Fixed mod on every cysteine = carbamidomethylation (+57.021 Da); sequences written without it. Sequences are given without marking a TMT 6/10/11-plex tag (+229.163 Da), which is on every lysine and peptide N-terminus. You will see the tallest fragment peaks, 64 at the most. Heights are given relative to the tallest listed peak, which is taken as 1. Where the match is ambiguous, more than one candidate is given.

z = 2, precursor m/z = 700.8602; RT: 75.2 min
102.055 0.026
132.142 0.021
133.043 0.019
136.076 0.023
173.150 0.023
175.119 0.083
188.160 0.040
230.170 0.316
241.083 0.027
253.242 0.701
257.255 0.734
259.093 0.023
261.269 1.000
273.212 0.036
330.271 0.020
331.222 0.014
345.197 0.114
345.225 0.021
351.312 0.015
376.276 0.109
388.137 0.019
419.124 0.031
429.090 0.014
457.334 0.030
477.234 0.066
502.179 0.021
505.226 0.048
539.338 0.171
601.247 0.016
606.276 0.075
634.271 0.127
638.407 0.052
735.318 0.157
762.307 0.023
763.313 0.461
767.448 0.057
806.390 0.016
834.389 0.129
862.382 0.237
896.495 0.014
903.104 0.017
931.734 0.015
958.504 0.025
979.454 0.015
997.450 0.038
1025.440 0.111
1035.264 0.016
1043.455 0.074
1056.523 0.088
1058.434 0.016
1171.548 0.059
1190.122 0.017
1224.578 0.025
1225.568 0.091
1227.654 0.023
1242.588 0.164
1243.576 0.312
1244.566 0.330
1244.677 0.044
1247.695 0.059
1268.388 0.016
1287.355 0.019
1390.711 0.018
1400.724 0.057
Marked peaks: 376.276 = y1 | 539.338 = y2 | 638.407 = y3 | 767.448 = y4 | 896.495 = y5 | 1056.523 = y6 | 345.197 = b1 | 505.226 = b2 | 634.271 = b3 | 763.313 = b4 | 862.382 = b5 | 1025.440 = b6 | 477.234 = a2 | 606.276 = a3 | 735.318 = a4 | 834.389 = a5 | 997.450 = a6 | 419.124 = internal CEE | 102.055 = E immonium | 133.043 = C(cam) immonium | 136.076 = Y immonium | 230.170 = cleaved tag
Leading candidate: DCEEVYK
Posterior probability: 0.99
Mods: only the fixed ones
Chemical formula: C55[13C]8H99N11[15N]2O20S
Share of listed intensity explained: 36%
Bond coverage: 6 of 6
Protein: Fibrillin 1 (MGAL_10B036187, A0A8B6GUZ8)
Residues: 158-164
Species: Mytilus galloprovincialis
Precursor neutral mass: 1399.706 Da

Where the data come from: The sample material stems from Mytilus galloprovincialis. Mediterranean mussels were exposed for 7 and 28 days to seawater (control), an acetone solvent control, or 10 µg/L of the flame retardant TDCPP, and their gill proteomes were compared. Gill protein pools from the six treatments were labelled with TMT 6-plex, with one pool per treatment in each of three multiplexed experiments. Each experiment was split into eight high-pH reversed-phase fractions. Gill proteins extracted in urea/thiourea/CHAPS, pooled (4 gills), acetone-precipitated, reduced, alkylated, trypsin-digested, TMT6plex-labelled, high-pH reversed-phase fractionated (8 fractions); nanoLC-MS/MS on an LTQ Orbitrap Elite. The sample: run type: fraction series; material: gills; mixed conditions: control, solvent control (acetone) and TDCPP 10 µg/L at 7 and 28 days; extract: high pH reversed-phase peptide fraction; fraction: fraction 1. Peptides were produced with trypsin as the protease. Measured on LTQ Orbitrap Elite.